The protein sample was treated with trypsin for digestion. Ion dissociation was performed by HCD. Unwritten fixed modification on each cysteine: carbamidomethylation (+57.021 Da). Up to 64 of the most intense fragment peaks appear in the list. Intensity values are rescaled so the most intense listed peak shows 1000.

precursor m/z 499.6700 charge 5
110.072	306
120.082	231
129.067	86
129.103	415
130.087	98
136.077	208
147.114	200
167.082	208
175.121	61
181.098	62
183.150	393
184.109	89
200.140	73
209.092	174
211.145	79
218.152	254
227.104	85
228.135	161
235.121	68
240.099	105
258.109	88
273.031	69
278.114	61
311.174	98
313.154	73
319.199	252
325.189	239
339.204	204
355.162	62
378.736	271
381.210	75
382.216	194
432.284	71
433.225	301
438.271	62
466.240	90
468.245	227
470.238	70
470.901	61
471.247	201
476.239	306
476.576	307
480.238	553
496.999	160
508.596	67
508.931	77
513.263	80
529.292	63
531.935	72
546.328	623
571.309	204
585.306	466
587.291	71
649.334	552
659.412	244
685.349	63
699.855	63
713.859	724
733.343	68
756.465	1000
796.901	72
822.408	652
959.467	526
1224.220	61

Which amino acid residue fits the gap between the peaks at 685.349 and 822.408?
It works out to 137.059, which fits histidine (H) (residue mass 137.059).

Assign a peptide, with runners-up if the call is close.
{"RPGAMATHHPLQEPSQPLNLTAK": "99%"}

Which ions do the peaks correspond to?
756.465 y(7); 713.859 b(13) 2+; 822.408 b(8); 546.328 y(5); 480.238 b(9) 2+; 649.334 b(12) 2+; 959.467 b(9); 585.306 b(11) 2+; 129.103 y(1)-H2O; 183.150 internal-PL-CO; 476.576 b(13) 3+ iso1; 110.072 imm(H); 476.239 b(13) 3+; 433.225 b(12) 3+; 378.736 y(7) 2+; 218.152 y(2); 319.199 y(3); 659.412 y(6); 325.189 internal-PLN; 468.245 internal-PLQE; 339.204 internal-PLQ; 147.114 y(1); 209.092 internal-EP-H2O; 228.135 internal-LN; 240.099 internal-QE-H2O; 130.087 y(1)-NH3; 258.109 internal-QE; 129.067 internal-GA; 227.104 internal-EP; 513.263 b(5); 211.145 internal-PL; 508.931 b(14) 3+ iso1; 200.140 y(2)-H2O; 313.154 internal-PSQ; 796.901 b(15)-H2O 2+; 432.284 y(4); 235.121 internal-HP; 508.596 b(14) 3+; 685.349 b(7); 438.271 internal-PLNL; 355.162 internal-QEP